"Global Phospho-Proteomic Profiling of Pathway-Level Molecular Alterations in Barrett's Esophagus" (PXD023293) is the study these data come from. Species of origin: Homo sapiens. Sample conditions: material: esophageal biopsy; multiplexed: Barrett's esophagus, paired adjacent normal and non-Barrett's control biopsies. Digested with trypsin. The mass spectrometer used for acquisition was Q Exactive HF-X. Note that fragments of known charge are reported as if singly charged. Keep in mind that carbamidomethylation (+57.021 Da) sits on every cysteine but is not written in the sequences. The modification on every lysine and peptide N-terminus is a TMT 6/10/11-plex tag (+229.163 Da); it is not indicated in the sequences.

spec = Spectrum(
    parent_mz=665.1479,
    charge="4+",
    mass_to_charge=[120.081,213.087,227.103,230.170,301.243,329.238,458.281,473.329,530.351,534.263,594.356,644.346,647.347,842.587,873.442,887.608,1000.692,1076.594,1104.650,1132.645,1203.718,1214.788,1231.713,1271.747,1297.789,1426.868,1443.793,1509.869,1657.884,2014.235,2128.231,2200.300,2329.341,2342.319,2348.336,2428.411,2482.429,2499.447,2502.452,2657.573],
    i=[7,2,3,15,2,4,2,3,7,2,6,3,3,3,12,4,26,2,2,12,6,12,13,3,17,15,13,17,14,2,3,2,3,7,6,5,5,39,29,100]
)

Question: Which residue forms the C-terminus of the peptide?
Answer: K, lysine.

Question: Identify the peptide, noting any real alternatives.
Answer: VEGEMKVPDVDIKGPK
Probability: 0.99
Other contenders: -

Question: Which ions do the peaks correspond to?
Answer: y2 at 473.329; y3 at 530.351; y4 at 887.608; y5 at 1000.692; y7 at 1214.788; y9 at 1426.868; y12 at 2014.235; y14 at 2200.300; y15 at 2329.341; b1 at 329.238; b2 at 458.281; b4 at 644.346; b6 at 1132.645; b7 at 1231.713; b9 at 1443.793; b11 at 1657.884; b13 at 2128.231; a1 at 301.243; a6 at 1104.650; a7 at 1203.718; prec at 2657.573; tag ion at 230.170

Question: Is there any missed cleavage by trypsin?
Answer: Missed cleavage count: 2; located after K6 and K13.

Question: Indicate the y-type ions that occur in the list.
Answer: y2, y3, y4, y5, y7, y9, y12, y14 and y15.

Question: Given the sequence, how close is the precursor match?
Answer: The error is -0.8 ppm relative to the theoretical m/z of 665.1484.